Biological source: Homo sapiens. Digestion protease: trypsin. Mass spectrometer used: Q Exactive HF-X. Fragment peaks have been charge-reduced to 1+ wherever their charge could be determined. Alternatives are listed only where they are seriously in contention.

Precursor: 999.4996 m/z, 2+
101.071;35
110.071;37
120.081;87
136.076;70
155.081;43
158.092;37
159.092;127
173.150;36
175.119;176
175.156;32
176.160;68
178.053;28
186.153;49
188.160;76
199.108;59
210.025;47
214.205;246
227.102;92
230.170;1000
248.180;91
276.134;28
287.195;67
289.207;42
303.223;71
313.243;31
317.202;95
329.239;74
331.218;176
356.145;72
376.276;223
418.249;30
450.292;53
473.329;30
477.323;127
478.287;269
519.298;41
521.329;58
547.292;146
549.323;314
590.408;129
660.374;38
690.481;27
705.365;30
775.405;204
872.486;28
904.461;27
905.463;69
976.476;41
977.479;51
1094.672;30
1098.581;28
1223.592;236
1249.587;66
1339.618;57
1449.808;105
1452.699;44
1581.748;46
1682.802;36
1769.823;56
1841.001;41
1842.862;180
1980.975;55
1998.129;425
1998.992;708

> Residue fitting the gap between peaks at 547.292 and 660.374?
It works out to 113.082, which fits leucine or isoleucine (L/I) (residue mass 113.084).

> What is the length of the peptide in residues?
Its length is 14 residues.

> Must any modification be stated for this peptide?
Yes, modified as follows: a TMT 6/10/11-plex tag on the N-terminus.

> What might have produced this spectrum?
[TMT6plex]-STELDSNWSWFQLR, near certain, 99%

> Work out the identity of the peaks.
  101.071 immonium Q
  120.081 immonium F
  158.092 y1-NH3
  159.092 immonium W
  175.119 y1
  230.170 whole tag
  289.207 a1
  317.202 b1
  418.249 b2
  519.298 a3
  547.292 b3
  660.374 b4
  775.405 b5
  976.476 b7
  977.479 b7 isotope
  1223.592 y9
  1249.587 b9